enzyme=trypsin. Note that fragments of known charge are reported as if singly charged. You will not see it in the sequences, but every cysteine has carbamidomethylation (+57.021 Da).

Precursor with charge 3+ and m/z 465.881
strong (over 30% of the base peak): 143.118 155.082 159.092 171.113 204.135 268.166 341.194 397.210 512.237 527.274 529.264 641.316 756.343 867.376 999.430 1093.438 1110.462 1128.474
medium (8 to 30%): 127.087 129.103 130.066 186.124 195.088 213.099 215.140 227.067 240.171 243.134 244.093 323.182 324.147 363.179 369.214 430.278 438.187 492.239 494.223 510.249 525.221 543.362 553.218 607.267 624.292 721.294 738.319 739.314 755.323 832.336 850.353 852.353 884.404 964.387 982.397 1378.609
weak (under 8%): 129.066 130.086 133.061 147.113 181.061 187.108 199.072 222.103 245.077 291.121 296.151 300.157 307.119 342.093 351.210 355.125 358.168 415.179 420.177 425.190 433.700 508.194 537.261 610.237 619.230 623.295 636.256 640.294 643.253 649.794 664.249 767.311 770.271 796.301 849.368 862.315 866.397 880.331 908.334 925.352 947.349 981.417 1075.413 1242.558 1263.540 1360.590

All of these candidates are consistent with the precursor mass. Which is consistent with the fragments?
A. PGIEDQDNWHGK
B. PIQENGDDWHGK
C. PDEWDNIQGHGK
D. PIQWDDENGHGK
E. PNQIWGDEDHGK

Selected: A, PGIEDQDNWHGK. b and y ion matches: 16 for A, 5 for B, 4 for C, 5 for D and 4 for E.

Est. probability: 99%
Ions assigned:
147.113 → y1
204.135 → y2
341.194 → y3
527.274 → y4
641.316 → y5
756.343 → y6
884.404 → y7
999.430 → y8
1128.474 → y9
649.794 → y11++
155.082 → b2
268.166 → b3
397.210 → b4
512.237 → b5
640.294 → b6
755.323 → b7
129.103 → y1-H2O
130.086 → y1-NH3
186.124 → y2-H2O
187.108 → y2-NH3
323.182 → y3-H2O
510.249 → y4-NH3
624.292 → y5-NH3
739.314 → y6-NH3
866.397 → y7-H2O
867.376 → y7-NH3
433.700 → y7-H2O++
981.417 → y8-H2O
982.397 → y8-NH3
1110.462 → y9-H2O
494.223 → b5-H2O
127.087 → a2
240.171 → a3
369.214 → a4
143.118 → internal-GI-CO
171.113 → internal-GI
195.088 → internal-HG
215.140 → internal-IE-CO
227.067 → internal-ED-H2O
243.134 → internal-IE
244.093 → internal-DQ
245.077 → internal-ED
296.151 → internal-WH-CO
300.157 → internal-GIE
324.147 → internal-WH
438.187 → internal-NWH
553.218 → internal-DNWH
159.092 → immonium W